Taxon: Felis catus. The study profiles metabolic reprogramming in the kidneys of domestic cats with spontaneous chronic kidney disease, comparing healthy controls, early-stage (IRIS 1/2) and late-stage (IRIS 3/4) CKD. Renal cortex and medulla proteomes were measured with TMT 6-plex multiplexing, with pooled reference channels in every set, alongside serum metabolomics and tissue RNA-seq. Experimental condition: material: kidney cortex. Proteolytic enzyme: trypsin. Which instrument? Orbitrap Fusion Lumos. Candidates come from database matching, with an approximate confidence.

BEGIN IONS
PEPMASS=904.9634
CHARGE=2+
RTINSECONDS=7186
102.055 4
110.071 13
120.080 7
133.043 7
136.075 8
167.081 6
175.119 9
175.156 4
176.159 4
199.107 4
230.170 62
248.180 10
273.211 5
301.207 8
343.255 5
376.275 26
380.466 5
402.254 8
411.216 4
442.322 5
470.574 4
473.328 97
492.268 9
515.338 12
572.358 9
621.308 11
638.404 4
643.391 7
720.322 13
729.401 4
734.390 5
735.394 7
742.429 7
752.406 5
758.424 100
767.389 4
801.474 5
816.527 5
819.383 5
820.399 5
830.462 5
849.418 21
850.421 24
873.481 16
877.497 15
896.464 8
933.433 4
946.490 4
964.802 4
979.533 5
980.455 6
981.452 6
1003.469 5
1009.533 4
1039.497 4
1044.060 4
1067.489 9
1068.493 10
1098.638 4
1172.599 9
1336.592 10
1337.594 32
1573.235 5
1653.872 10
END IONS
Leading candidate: [+229.1629]-FDELDMSPGDPK[+229.1629]
Estimated confidence: 0.99
Calculated monoisotopic mass: 1807.9068 Da
Backbone bonds with an ion: 8 of 11
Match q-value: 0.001
Species: Felis catus
Residues the ladder does not order: F1-D2, P8-D10
Labelled peaks:
* 102.055 = E immonium
* 120.080 = F immonium
* 230.170 = intact tag
* 376.275 = y1
* 473.328 = y2
* 492.268 = b2
* 621.308 = b3
* 734.390 = b4
* 742.429 = y5
* 849.418 = b5
* 980.455 = b6
* 981.452 = b6 iso1
* 1039.497 = a7
* 1067.489 = b7
* 1068.493 = b7 iso1
* 1336.592 = b10